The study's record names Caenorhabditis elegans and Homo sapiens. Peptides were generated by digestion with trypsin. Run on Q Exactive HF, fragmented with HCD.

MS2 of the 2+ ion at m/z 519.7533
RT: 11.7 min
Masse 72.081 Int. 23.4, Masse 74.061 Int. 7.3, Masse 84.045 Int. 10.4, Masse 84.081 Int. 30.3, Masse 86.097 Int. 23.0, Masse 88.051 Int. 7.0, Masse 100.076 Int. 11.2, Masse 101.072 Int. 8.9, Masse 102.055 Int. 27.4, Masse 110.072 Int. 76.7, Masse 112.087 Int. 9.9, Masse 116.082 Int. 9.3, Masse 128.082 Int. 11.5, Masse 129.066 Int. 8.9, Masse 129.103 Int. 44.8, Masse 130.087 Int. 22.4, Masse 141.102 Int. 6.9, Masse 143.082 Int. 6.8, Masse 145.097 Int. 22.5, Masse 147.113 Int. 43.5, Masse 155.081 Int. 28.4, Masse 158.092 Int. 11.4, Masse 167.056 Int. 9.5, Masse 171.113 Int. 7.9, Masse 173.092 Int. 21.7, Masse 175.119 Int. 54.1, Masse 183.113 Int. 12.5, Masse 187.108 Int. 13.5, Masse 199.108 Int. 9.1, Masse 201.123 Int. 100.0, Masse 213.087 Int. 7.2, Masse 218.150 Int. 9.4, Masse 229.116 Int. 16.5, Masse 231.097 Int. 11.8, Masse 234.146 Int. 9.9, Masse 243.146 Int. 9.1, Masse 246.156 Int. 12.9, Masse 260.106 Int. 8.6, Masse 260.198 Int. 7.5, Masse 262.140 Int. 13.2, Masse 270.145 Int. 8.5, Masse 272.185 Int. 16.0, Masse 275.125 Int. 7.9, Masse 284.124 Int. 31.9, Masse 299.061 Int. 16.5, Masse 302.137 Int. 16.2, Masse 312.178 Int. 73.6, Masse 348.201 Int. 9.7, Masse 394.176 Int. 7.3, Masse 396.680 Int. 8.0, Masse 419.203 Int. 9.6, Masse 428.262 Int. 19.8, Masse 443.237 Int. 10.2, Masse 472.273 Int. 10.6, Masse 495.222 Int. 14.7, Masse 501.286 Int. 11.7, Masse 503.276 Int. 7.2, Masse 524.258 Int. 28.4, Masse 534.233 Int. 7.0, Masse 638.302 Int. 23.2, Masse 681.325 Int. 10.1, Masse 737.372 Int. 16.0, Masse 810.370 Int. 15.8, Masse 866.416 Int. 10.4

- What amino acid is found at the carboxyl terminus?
  Residue: arginine (R).

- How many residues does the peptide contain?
  9 amino acid residues.

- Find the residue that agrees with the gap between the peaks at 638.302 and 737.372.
  Here the gap is 99.070, a match for valine (V) with its residue mass of 99.068.

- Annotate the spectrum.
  {"175.119": "y1 +R", "312.178": "y2 +H", "524.258": "y4 +PD", "638.302": "y5 +N", "737.372": "y6 +V", "866.416": "y7 +E", "173.092": "b2 +AT", "302.137": "b3 +E", "158.092": "y1-NH3", "155.081": "b2-H2O", "284.124": "b3-H2O", "145.097": "a2", "72.081": "V immonium", "74.061": "T immonium", "84.045": "E-H2O immonium", "102.055": "E immonium", "110.072": "H immonium", "112.087": "R-NH3 immonium"}

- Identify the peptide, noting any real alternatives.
  ATEVNPDHR
Chance of being right: 0.99

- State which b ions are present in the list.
  b2 and b3.

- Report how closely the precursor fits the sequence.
  Compared with the calculated m/z (519.7518), the error amounts to +2.9 ppm.

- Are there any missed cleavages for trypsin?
  No missed cleavages.